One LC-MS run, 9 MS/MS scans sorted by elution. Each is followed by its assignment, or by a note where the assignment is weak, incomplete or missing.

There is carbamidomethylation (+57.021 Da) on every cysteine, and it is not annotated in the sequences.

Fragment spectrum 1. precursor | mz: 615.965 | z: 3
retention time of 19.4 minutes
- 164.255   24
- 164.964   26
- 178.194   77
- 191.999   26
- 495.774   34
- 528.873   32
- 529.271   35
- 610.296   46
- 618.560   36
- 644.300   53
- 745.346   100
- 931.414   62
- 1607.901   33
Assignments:
- y5, 529.27
- y6, 644.30
- y7, 745.35
- y9, 931.41
- p-NH3^3, 610.30
Peptide candidates: {"KLKDETEAGETDSAHSK": "fairly high"}
Mods: none
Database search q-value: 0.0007
Neutral mass: 1844.873 Da
Stretches of unproven order: K1-A8, G9-E10, S13-K17

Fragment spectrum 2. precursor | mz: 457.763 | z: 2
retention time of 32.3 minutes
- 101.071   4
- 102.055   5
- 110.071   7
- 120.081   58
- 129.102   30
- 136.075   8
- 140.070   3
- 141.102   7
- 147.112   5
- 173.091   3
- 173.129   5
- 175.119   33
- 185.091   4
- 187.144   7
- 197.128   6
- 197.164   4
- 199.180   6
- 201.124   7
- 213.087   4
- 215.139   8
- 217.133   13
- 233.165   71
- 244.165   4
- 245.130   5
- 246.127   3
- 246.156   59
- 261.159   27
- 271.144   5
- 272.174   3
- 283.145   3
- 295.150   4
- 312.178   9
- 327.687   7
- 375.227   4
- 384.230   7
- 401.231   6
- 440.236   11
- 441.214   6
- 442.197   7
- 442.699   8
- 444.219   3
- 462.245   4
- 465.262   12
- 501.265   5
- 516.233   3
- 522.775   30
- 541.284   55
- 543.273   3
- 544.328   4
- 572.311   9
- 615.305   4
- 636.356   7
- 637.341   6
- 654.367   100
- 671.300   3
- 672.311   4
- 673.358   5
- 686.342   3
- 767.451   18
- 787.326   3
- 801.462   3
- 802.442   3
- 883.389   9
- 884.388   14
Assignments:
- y1, 175.12
- y2, 312.18
- y3, 440.24
- y4, 541.28
- y4^2, 271.14
- y5, 654.37
- y5^2, 327.69
- y6, 767.45
- y6^2, 384.23
- b2, 261.16
- y2-NH3, 295.15
- y5-H2O, 636.36
- y5-NH3, 637.34
- y6-H2O^2, 375.23
- a2, 233.17
- LT-CO internal, 187.14
- LT-H2O internal, 197.13
- LT internal, 215.14
- immonium Q, 101.07
- immonium H, 110.07
- immonium F, 120.08
Peptide candidates: {"FLLTQHR": "high"}
Mods: none
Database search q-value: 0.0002
Neutral mass: 913.511 Da
Stretches of unproven order: none

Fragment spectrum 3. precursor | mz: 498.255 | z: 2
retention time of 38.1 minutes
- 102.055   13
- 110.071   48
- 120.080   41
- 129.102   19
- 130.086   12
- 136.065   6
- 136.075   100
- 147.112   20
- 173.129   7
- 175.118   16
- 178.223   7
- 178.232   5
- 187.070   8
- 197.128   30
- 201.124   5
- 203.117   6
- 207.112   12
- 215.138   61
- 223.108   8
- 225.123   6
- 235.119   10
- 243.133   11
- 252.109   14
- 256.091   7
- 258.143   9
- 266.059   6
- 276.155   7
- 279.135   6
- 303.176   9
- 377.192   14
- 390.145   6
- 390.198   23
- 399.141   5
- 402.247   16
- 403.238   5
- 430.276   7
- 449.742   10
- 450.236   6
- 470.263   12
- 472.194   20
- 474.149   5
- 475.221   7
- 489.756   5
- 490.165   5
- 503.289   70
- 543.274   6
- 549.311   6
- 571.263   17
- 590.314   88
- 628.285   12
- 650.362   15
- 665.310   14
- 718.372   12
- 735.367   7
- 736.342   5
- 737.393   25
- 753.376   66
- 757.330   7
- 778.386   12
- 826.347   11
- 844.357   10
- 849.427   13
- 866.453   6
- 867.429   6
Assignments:
- y1, 147.11
- y2, 276.16
- y3, 390.20
- y5, 590.31
- y6, 753.38
- y6^2, 377.19
- y7, 866.45
- b2, 243.13
- y1-H2O, 129.10
- y1-NH3, 130.09
- y2-H2O, 258.14
- y6-H2O, 735.37
- y7-NH3, 849.43
- b2-H2O, 225.12
- b4-H2O, 475.22
- a1, 102.06
- a2, 215.14
- SL-CO internal, 173.13
- SL internal, 201.12
- immonium Y, 136.08
Peptide candidates: {"ELYSLNEK": "high"}
Mods: none
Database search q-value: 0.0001
Neutral mass: 994.495 Da
Stretches of unproven order: S4-L5

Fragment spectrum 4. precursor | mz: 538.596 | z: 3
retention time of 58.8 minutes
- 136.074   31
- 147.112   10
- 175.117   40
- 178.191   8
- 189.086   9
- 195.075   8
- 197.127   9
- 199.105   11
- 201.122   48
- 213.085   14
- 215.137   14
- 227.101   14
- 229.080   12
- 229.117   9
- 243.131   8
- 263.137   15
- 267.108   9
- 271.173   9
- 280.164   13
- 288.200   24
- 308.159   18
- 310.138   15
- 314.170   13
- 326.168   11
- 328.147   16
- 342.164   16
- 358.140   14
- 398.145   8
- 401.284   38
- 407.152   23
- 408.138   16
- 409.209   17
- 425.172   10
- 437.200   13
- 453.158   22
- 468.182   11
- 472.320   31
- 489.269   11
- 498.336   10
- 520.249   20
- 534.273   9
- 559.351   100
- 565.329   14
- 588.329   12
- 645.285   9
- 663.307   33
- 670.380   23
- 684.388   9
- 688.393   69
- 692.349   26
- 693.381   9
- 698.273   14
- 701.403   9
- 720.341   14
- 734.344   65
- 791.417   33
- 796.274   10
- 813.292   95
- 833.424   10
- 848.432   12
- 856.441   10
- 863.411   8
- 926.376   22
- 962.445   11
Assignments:
- y1, 175.12
- y2, 288.20
- y3, 401.28
- y4, 472.32
- y5, 559.35
- y6, 688.39
- b6, 698.27
- b7, 813.29
- b7^2, 407.15
- b8, 926.38
- y2-NH3, 271.17
- y6-H2O, 670.38
- b7-NH3, 796.27
- b7-H2O^2, 398.15
- a2, 189.09
- DL-CO internal, 201.12
- LE-CO internal, 215.14
- DL internal, 229.12
- LE internal, 243.13
- EH internal, 267.11
- HSQD internal, 468.18
Peptide candidates: {"DTEHSQDLESALIR": "high"}
Mods: none
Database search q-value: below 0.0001
Neutral mass: 1612.766 Da
Stretches of unproven order: D1-Q6

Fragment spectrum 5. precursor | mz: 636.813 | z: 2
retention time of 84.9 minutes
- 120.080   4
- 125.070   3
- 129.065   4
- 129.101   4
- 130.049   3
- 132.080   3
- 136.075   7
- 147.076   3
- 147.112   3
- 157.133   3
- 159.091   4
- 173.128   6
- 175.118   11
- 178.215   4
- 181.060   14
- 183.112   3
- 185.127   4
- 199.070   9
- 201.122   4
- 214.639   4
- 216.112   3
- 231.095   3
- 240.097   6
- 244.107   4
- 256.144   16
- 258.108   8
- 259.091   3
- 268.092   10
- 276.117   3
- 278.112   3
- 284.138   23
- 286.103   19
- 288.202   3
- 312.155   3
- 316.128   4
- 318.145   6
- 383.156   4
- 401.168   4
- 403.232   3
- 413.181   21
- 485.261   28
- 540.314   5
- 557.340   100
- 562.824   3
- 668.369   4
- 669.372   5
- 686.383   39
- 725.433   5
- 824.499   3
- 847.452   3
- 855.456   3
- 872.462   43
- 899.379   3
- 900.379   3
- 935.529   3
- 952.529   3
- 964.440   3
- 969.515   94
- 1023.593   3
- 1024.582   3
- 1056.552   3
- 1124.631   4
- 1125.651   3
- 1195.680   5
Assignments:
- y1, 175.12
- y2, 288.20
- y5, 557.34
- y6, 686.38
- y7, 872.46
- y8, 969.52
- y8^2, 485.26
- y9, 1056.55
- b1, 130.05
- b4, 401.17
- y5-NH3, 540.31
- y6-H2O, 668.37
- b2-H2O, 199.07
- b3-H2O, 286.10
- b4-H2O, 383.16
- a3, 276.12
- PW-CO internal, 256.14
- PW internal, 284.14
- WE internal, 316.13
- PWE internal, 413.18
- immonium W, 159.09
Peptide candidates: {"(+42.01)-SSSPWEPATLR": "high"}
Mods: acetylation on the N-terminus
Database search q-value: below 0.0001
Neutral mass: 1271.611 Da
Stretches of unproven order: P7-T9

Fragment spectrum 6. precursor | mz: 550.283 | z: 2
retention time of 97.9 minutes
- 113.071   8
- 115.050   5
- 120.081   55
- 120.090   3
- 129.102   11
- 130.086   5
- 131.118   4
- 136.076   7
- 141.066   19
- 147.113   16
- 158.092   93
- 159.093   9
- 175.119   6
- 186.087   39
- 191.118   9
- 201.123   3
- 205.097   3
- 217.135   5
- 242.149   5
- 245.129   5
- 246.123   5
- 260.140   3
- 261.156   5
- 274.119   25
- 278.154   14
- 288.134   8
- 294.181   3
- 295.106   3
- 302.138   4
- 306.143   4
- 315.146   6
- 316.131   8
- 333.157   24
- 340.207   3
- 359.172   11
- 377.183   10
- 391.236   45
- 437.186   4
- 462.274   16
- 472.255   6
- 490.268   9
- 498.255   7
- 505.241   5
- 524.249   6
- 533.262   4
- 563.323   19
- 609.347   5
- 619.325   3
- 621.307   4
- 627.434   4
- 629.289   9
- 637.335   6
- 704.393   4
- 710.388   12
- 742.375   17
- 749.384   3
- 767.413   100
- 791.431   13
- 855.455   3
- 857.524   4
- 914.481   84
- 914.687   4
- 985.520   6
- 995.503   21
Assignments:
- y1, 147.11
- y2, 278.15
- y3, 391.24
- y4, 462.27
- y5, 563.32
- y6, 710.39
- y7, 767.41
- y8, 914.48
- y9, 985.52
- b2, 186.09
- b3, 333.16
- y1-H2O, 129.10
- y1-NH3, 130.09
- y2-H2O, 260.14
- b3-H2O, 315.15
- b3-NH3, 316.13
- a2, 158.09
- FG internal, 205.10
- GFT-H2O internal, 288.13
- GFT internal, 306.14
- GFTA internal, 377.18
- immonium F, 120.08
Peptide candidates: {"NAFGFTALMK": "high"}
Mods: none
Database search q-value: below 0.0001
Neutral mass: 1098.551 Da
Stretches of unproven order: none
Another precursor seems to contribute: KAQDEGLLSDVVPFK (3+), giving y2 294.18, b6 629.29, b7 742.38, y7 791.43, b8 855.46

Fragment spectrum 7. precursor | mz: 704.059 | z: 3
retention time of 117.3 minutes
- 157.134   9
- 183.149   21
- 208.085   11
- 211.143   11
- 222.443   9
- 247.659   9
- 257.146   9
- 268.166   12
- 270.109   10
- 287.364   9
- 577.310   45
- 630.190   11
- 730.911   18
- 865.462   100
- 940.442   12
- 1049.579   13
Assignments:
- y13^2, 730.91
- y16^2, 865.46
- b3, 268.17
- LP-CO internal, 183.15
- LP internal, 211.14
- PGD internal, 270.11
Peptide candidates: {"GLPLPGDGEITPDLLPRPPR": "low"}
Neutral mass: 2109.155 Da

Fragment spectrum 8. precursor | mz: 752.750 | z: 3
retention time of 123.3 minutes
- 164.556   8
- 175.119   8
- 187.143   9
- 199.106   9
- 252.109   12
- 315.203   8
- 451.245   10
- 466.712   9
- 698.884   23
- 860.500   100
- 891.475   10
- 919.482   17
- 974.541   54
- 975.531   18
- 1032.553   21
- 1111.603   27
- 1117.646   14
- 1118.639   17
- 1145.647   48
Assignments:
- y1, 175.12
- y7, 860.50
- y8, 974.54
- y9, 1111.60
- b8, 919.48
- b9, 1032.55
- b10, 1145.65
- b12^2, 698.88
- a10, 1117.65
- PT internal, 199.11
- HN internal, 252.11
Peptide candidates: {"ARWGLAYTLLHNPTLQVFR": "fairly high"}
Mods: none
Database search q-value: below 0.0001
Neutral mass: 2255.228 Da
Stretches of unproven order: A1-T8, P13-F18

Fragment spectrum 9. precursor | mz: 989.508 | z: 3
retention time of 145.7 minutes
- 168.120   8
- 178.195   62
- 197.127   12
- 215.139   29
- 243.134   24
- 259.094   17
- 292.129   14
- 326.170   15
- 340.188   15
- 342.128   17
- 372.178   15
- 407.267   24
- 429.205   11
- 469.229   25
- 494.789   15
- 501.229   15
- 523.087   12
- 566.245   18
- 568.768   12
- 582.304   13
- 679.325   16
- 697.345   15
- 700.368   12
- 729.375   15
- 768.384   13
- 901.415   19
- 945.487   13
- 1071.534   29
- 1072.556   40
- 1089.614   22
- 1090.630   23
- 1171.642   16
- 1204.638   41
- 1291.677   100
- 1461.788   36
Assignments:
- y3, 407.27
- y8^2, 494.79
- y9, 1089.61
- y10, 1204.64
- y11, 1291.68
- y13, 1461.79
- b2, 243.13
- b3, 372.18
- b4, 501.23
- b8, 901.42
- b10, 1071.53
- b6-H2O, 697.35
- b7-H2O, 768.38
- a2, 215.14
- EE internal, 259.09
- SFG internal, 292.13
- PLE internal, 340.19
- PLEE internal, 469.23
Peptide candidates: {"ELEETLADLGLSSFGISDTPLEEIFLK": "fairly high"}
Mods: none
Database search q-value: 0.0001
Neutral mass: 2965.502 Da
Stretches of unproven order: E1-L2, T5-D8, L9-G10, L11-F14, G15-I16, P20-I24, F25-K27

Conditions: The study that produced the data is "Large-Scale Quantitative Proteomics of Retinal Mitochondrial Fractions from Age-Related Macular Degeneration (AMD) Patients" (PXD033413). Species of origin: Homo sapiens. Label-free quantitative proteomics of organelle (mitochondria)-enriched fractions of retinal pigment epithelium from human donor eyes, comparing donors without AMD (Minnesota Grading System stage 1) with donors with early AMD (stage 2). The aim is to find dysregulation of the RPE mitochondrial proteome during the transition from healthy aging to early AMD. Sample conditions: material: retinal pigment epithelium, organelle-enriched fraction; clinical group: early AMD (Minnesota Grading System stage 2). Digestion was done with trypsin. Measurements were performed with Orbitrap Fusion Lumos as the instrument.